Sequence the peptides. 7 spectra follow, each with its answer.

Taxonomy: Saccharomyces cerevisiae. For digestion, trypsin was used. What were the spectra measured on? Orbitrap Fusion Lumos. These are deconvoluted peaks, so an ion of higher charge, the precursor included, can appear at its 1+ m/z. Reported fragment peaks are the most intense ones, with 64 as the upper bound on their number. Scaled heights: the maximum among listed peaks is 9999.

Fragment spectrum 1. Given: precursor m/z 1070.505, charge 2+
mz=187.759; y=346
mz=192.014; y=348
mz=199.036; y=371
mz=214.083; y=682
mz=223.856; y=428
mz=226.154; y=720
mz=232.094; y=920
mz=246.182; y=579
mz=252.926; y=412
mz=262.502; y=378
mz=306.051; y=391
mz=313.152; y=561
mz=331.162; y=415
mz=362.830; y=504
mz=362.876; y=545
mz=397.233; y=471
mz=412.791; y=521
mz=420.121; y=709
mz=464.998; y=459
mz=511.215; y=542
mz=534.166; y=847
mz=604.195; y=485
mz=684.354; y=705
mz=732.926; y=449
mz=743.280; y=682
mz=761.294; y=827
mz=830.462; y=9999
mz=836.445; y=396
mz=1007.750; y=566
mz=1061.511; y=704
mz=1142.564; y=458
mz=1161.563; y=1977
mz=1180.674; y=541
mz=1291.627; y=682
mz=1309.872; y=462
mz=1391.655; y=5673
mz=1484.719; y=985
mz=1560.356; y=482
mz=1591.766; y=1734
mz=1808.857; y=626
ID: SGSVSESITETDDPKTEEVK isolated at M+2
Certainty: fairly high
Also possible: n/a
Peak annotations: {"y2": 246.182, "y7": 830.462, "y10": 1161.563, "y12": 1391.655, "y14": 1591.766, "b3": 232.094, "b4": 331.162, "b3-H2O": 214.083, "b4-H2O": 313.152, "PK internal": 226.154, "PKTEEV internal": 684.354}

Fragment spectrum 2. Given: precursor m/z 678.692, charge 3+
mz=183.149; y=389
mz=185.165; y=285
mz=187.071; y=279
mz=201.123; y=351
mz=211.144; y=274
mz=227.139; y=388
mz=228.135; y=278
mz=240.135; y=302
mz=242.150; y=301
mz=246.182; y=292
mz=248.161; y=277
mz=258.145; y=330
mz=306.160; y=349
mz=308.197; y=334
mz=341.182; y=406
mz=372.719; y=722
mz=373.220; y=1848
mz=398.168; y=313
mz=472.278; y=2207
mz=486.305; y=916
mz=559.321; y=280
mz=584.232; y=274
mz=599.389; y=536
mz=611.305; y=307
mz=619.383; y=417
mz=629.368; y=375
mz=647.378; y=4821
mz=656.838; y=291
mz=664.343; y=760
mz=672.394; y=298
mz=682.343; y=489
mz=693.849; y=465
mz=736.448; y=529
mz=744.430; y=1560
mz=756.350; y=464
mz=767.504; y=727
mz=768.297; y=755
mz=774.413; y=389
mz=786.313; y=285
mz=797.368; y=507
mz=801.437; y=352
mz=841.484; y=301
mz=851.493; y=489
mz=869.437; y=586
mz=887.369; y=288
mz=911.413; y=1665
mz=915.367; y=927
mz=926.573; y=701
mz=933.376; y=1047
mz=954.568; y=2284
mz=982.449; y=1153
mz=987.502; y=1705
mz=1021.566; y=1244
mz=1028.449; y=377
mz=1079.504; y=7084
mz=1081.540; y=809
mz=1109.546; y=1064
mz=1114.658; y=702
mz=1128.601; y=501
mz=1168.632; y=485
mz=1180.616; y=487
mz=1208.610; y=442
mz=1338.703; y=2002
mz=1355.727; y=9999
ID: KLYEIPPIPANDADTFTK isolated at M+1
Certainty: high
Also possible: n/a
Peak annotations: {"y2": 248.161, "y5": 611.305, "y6": 682.343, "y7": 797.368, "y8": 911.413, "y9": 982.449, "y10": 1079.504, "y13++": 693.849, "b5": 647.378, "b6": 744.430, "b6++": 372.719, "b7": 841.484, "b8": 954.568, "b5-H2O": 629.368, "a5": 619.383, "a8": 926.573, "IPP internal": 308.197, "PAND internal": 398.168, "PANDAD internal": 584.232, "b6++ isotope": 373.220}

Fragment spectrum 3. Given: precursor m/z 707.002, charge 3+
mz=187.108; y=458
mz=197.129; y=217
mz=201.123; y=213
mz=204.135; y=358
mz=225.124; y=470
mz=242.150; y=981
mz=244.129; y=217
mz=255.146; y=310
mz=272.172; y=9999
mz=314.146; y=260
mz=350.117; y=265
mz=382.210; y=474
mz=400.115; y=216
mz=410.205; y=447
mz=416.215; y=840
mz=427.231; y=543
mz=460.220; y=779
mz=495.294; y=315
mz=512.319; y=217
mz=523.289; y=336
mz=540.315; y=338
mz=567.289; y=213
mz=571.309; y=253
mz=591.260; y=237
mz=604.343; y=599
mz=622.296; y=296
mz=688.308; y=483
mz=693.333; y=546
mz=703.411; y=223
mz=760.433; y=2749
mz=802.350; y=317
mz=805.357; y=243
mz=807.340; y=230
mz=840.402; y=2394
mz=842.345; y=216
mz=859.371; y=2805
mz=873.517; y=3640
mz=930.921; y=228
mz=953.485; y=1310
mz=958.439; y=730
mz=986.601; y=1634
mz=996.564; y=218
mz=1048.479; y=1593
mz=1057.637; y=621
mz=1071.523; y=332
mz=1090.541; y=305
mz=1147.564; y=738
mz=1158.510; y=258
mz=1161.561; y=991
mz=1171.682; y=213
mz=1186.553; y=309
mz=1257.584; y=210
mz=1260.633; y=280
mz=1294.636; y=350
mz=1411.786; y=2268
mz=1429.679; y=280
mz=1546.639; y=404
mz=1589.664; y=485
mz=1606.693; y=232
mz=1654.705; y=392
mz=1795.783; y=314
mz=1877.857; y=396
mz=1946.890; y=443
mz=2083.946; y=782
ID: LQW[Dioxidation]MVDKDLVGNWDDPR
Certainty: fairly high
Also possible: n/a
Peak annotations: {"y2": 272.172, "y5": 688.308, "y6": 802.350, "y7": 859.371, "y8": 958.439, "y9": 1071.523, "y10": 1186.553, "y12": 1429.679, "y15": 1877.857, "b2": 242.150, "b3": 460.220, "b4": 591.260, "b6": 805.357, "b8": 1048.479, "b9": 1161.561, "b10": 1260.633, "y2-NH3": 255.146, "y7-NH3": 842.345, "y15-NH3++": 930.921, "b2-NH3": 225.124, "DK internal": 244.129, "W[Dioxidation]M internal": 350.117}

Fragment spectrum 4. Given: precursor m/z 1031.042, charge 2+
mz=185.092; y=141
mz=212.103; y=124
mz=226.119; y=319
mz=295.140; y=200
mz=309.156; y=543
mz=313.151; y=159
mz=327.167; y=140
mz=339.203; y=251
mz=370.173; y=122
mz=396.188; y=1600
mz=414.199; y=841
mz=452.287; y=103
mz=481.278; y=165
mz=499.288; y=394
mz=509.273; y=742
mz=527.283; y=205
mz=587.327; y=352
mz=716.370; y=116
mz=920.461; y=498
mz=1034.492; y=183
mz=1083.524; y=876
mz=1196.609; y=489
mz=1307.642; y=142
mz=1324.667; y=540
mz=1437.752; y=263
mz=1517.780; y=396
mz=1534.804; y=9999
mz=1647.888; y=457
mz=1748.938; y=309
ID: SPQTIPIQIYGFEGLNQR
Certainty: high
Also possible: n/a
Peak annotations: {"y5": 587.327, "y6": 716.370, "y8": 920.461, "y9": 1083.524, "y10": 1196.609, "y11": 1324.667, "y12": 1437.752, "y13": 1534.804, "y14": 1647.888, "y15": 1748.938, "b2": 185.092, "b3": 313.151, "b4": 414.199, "b5": 527.283, "y11-NH3": 1307.642, "y13-NH3": 1517.780, "b3-H2O": 295.140, "b4-H2O": 396.188, "b5-H2O": 509.273, "a5": 499.288, "PQ internal": 226.119, "PQT-H2O internal": 309.156, "PQT internal": 327.167, "PIQ internal": 339.203, "IPIQ internal": 452.287}

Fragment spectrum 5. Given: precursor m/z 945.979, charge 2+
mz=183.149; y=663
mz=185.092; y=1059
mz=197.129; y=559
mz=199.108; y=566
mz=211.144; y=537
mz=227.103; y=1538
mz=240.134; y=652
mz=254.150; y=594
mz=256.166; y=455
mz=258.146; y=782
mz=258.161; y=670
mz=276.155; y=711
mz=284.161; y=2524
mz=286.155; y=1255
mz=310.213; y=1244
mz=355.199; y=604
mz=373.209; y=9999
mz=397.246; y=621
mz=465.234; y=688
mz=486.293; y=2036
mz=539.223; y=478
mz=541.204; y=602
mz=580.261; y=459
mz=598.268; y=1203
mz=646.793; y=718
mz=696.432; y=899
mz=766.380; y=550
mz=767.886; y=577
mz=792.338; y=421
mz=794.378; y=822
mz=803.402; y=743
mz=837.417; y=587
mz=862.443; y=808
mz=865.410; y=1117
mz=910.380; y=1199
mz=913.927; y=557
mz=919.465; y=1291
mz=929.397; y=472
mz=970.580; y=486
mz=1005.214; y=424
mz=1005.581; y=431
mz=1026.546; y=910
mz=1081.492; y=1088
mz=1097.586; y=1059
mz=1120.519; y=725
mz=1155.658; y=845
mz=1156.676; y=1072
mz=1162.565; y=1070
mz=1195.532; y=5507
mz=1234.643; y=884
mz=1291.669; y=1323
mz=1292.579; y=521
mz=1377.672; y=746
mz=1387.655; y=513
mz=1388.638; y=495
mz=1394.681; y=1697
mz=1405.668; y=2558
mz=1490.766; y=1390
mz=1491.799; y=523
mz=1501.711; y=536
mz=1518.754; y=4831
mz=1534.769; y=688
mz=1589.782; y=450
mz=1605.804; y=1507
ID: VWAGWGHASENPLLPEK
Certainty: high
Also possible: n/a
Peak annotations: {"y2": 276.155, "y3": 373.209, "y4": 486.293, "y6": 696.432, "y9": 1026.546, "y10": 1097.586, "y11": 1234.643, "y12": 1291.669, "y14": 1534.769, "y14++": 767.886, "y15": 1605.804, "y15++": 803.402, "b2": 286.155, "b7": 794.378, "b8": 865.410, "b10": 1081.492, "b11": 1195.532, "b11++": 598.268, "b12": 1292.579, "b12++": 646.793, "b13": 1405.668, "b14": 1518.754, "y2-H2O": 258.146, "y3-H2O": 355.199, "b13-H2O": 1387.655, "b13-NH3": 1388.638, "b14-NH3": 1501.711, "a2": 258.161, "a7": 766.380, "a8": 837.417, "a13": 1377.672, "PL-CO internal": 183.149, "PE-CO internal": 199.108, "PL internal": 211.144, "PE internal": 227.103}

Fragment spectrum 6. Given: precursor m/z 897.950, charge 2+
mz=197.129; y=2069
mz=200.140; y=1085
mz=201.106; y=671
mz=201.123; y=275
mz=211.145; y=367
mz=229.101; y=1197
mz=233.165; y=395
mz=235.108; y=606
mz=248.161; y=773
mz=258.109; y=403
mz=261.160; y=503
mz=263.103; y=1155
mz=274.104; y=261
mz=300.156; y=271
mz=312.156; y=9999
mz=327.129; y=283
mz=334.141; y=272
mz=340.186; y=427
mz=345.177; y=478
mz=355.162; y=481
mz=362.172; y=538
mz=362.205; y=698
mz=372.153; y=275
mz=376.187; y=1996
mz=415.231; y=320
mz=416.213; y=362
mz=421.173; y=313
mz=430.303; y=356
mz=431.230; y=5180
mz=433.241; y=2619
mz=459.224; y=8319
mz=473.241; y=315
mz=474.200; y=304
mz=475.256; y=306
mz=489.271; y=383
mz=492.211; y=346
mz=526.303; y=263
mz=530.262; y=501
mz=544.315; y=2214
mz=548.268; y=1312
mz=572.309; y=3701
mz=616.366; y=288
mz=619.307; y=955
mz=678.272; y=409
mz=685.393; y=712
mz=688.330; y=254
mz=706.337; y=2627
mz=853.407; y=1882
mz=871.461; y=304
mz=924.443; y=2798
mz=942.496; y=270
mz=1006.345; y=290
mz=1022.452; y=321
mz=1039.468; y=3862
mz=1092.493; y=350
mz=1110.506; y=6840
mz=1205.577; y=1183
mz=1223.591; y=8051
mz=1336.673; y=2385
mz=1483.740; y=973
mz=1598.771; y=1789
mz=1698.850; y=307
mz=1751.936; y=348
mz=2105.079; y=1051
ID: PVDFIIADAFSADANTK
Certainty: high
Also possible: n/a
Peak annotations: {"y2": 248.161, "y3": 362.205, "y4": 433.241, "y5": 548.268, "y6": 619.307, "y7": 706.337, "y8": 853.407, "y9": 924.443, "y10": 1039.468, "y11": 1110.506, "y12": 1223.591, "y13": 1336.673, "y14": 1483.740, "y15": 1598.771, "b2": 197.129, "b3": 312.156, "b4": 459.224, "b5": 572.309, "b6": 685.393, "b8": 871.461, "b9": 942.496, "y3-NH3": 345.177, "y4-H2O": 415.231, "y4-NH3": 416.213, "y5-H2O": 530.262, "y7-H2O": 688.330, "y10-NH3": 1022.452, "y11-H2O": 1092.493, "y12-H2O": 1205.577, "a4": 431.230, "a5": 544.315, "FI-CO internal": 233.165, "FS internal": 235.108, "ADA internal": 258.109, "FI internal": 261.160, "DF internal": 263.103, "SAD internal": 274.104, "IAD internal": 300.156, "DAF internal": 334.141, "VDF internal": 362.172, "ADAN internal": 372.153, "DFI internal": 376.187, "DAFS internal": 421.173, "VDFI internal": 475.256, "DFII internal": 489.271}

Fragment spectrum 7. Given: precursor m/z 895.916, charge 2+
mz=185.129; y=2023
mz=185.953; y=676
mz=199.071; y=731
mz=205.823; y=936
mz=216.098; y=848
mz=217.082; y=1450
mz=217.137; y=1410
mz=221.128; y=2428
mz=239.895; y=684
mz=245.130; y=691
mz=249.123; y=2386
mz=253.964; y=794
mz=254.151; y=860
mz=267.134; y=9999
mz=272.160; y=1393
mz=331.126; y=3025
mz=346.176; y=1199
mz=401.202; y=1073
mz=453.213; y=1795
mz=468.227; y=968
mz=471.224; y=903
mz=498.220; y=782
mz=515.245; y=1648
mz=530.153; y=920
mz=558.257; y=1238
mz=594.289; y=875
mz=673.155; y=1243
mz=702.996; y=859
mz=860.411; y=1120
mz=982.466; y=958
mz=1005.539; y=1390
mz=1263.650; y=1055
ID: ALSENPFTSANTSGFTF
Certainty: high
Also possible: n/a
Peak annotations: {"y2": 267.134, "y4": 471.224, "y5": 558.257, "b2": 185.129, "b3": 272.160, "b4": 401.202, "b5": 515.245, "b8": 860.411, "y2-H2O": 249.123, "y4-H2O": 453.213, "b3-H2O": 254.151, "b5-NH3": 498.220, "b6-H2O": 594.289, "SE-H2O internal": 199.071, "NT internal": 216.098, "SE internal": 217.082, "PF internal": 245.130, "SEN internal": 331.126, "PFT internal": 346.176}